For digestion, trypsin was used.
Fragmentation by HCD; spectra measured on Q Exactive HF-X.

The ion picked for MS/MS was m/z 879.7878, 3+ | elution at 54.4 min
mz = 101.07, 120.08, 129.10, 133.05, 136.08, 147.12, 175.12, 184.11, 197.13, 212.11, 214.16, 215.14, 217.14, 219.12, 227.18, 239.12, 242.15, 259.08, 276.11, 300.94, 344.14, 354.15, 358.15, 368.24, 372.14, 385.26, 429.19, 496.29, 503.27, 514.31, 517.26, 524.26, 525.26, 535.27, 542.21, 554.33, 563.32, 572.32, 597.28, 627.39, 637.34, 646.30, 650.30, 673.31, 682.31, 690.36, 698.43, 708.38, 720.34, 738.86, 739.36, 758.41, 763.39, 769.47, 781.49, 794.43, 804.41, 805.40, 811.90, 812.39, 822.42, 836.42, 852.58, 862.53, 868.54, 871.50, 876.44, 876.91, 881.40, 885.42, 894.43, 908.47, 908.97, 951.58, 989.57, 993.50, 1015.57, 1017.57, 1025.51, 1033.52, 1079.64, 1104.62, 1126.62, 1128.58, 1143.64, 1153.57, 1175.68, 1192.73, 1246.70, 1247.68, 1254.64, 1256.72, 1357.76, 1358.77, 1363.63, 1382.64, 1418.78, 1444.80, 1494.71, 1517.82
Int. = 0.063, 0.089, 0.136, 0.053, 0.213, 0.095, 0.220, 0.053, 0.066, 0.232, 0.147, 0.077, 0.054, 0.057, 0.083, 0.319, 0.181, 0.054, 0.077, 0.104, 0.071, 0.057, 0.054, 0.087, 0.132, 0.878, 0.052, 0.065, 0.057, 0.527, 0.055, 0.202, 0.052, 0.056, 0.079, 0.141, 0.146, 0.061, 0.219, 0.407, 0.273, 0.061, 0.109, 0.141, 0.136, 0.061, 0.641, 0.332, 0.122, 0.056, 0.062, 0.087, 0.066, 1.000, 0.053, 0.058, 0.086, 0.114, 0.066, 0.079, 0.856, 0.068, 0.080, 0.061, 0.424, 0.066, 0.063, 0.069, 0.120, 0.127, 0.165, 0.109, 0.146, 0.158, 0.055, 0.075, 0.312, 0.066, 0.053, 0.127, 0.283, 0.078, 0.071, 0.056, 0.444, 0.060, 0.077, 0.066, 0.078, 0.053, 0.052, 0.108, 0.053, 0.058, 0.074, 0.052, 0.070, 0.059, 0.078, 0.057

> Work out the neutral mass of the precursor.
Taking the proton mass 1.00728 off the m/z and then multiplying by 3 gives 2636.342 Da.

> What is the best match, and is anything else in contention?
THN[+0.9840]GIIANPNC[+57.0215]STIQM[+15.9949]VAALEPIR
P(correct): 98%

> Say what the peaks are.
175.12 is y1+, 385.26 is y3+, 514.31 is y4+, 627.39 is y5+, 698.43 is y6+, 769.47 is y7+, 868.54 is y8+, 1015.57 is y9+, 1143.64 is y10+, 572.32 is y10++, 1256.72 is y11+, 1444.80 is y13+, 908.47 is y16++, 239.12 is b2+, 354.15 is b3+, 637.34 is b6+, 708.38 is b7+, 822.42 is b8+, 1033.52 is b10+, 517.26 is b10++, 597.28 is b11++, 1494.71 is b14+, 811.90 is b15++, 885.42 is b16++, 368.24 is y3-NH3+, 1079.64 is y10-CH4SO+, 1126.62 is y10-NH3+, 563.32 is y10-H2O++, 804.41 is b8-H2O+, 805.40 is b8-NH3+, 1363.63 is b13-H2O+, 682.31 is b13-H2O++, 738.86 is b14-H2O++, 794.43 is a8+, 184.11 is int NP-CO, 197.13 is int TI-H2O, 212.11 is int NP, 214.16 is int IQ-CO, 215.14 is int TI, 227.18 is int II, 242.15 is int IQ, 276.11 is int QM[+15.9949], 372.14 is int PNC[+57.0215], 101.07 is imm(Q), 133.05 is imm(C(cam)), 739.36 is b14-H2O++ iso1, 812.39 is b15++ iso1, 908.97 is y16++ iso1

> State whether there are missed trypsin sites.
Zero missed sites.

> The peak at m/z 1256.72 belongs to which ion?
The annotation at m/z 1256.72 is y11+, which stands for the last 11 residues (IQMVAALEPIR), charge 1+.

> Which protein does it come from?
Aspartate-semialdehyde dehydrogenase (asd, A0A1D2LWF2, Brochothrix thermosphacta), residues 120 to 143.